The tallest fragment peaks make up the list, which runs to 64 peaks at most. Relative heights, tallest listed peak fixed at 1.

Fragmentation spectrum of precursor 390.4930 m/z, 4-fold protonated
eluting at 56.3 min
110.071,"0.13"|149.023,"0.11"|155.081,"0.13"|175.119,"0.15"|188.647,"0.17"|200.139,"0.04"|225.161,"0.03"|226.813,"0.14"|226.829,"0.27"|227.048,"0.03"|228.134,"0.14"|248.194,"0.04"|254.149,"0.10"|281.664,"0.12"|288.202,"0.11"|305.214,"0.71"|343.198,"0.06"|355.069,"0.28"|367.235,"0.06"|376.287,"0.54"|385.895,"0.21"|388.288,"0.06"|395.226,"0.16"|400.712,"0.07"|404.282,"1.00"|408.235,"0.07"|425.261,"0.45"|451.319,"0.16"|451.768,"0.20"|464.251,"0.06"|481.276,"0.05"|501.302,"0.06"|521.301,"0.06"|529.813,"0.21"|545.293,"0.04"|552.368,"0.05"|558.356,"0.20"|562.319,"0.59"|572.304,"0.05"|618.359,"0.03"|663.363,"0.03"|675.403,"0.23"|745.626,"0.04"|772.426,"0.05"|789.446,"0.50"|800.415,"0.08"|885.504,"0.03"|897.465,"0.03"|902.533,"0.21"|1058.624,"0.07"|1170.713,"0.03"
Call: [TMTpro]-VPGVINIHHLR
Estimated confidence: high, 99%
PTMs: a TMTpro tag on the N-terminus
Protein: Cation efflux system protein (Bd0368, Q6MQU1)
Protein positions: 230-240
Order not shown by the fragments: none
Interpreted peaks:
175.12 → y1
288.20 → y2
425.26 → y3
562.32 → y4
281.66 → y4^2
675.40 → y5
789.45 → y6
395.23 → y6^2
902.53 → y7
451.77 → y7^2
501.30 → y8^2
1058.62 → y9
529.81 → y9^2
385.90 → y10^3
404.28 → b1
558.36 → b3
408.24 → y3-17
545.29 → y4-17
772.43 → y6-17
885.50 → y7-17
521.30 → y9-17^2
376.29 → a1
155.08 → internal PG
200.14 → internal IN-28
228.13 → internal IN
254.15 → internal PGV
367.24 → internal PGVI
481.28 → internal PGVIN
110.07 → Imm-H
305.21 → whole tag

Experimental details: Source organism: Bdellovibrio bacteriovorus HD100. Sample conditions: strain: HD100 and K-12 MG1655; material: cell pellet; genotype: wild type; medium: Ca/HEPES buffer. Peptides were generated by digestion with trypsin. MS instrument: Orbitrap Fusion Lumos.